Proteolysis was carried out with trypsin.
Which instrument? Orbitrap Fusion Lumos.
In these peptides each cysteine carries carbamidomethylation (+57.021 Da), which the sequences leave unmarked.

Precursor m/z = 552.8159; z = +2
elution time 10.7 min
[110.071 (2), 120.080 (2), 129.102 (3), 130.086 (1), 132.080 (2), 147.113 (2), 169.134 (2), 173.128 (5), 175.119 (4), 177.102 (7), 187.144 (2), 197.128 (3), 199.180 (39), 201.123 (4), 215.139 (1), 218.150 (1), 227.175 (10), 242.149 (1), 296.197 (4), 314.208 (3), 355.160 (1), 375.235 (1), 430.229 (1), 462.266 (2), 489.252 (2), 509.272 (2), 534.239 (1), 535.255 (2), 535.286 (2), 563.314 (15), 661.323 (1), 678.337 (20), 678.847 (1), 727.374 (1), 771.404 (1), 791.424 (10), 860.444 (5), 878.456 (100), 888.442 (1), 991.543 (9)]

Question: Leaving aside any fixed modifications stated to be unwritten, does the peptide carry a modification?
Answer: No modifications to list.

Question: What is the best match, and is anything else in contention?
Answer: IISIDTSSLR
Confidence: secure, 99%

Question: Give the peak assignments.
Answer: internal IS-CO (173.128), y1 (175.119), a2 (199.180), internal IS (201.123), b2 (227.175), b3-H2O (296.197), b3 (314.208), y3 (375.235), y4 (462.266), y5 (563.314), y6 (678.337), y7 (791.424), y8-H2O (860.444), y8 (878.456), y9 (991.543)

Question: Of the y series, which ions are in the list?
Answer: y1, y3, y4, y5, y6, y7, y8 and y9.

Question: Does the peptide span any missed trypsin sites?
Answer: No.

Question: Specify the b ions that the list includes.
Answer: b2 and b3.

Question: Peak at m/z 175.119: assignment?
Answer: The ion observed at m/z 175.119 is y1. It represents the last residue (R), charge 1+.